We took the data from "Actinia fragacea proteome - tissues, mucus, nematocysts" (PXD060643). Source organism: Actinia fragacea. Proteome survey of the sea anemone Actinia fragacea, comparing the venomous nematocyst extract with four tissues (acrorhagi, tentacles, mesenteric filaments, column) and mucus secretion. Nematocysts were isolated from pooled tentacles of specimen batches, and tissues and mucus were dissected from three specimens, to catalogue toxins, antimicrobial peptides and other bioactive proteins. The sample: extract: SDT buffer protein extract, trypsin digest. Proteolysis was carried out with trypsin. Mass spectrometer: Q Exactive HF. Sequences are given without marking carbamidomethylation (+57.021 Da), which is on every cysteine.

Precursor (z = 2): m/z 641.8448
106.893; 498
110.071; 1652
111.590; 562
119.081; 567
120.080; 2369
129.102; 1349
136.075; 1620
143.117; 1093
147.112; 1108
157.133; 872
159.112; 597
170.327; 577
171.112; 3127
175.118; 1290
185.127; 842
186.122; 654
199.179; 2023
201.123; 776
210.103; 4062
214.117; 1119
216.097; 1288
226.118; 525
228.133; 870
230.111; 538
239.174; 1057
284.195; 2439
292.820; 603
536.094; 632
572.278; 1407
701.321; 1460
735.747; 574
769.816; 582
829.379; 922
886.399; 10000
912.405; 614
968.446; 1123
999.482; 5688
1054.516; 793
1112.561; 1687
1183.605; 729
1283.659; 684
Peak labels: 175.118 (y1); 572.278 (y4); 701.321 (y5); 829.379 (y6); 886.399 (y7); 999.482 (y8); 1112.561 (y9); 1183.605 (y10); 171.112 (b2); 284.195 (b3); 143.117 (a2); 157.133 (AI-CO internal); 185.127 (AI internal); 120.080 (imm F); 136.075 (imm Y)
Proposed sequence: VAIIGQESFYR
Certainty: 0.99
PTMs: none
Calculated mass: 1281.6717 Da
Matched intensity: 58%
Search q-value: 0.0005
From protein: uridine/cytidine kinase (LOC116288210, A0A6P8H5Y1)
Position in protein: 51-61
Stretches of unproven order: S8-Y10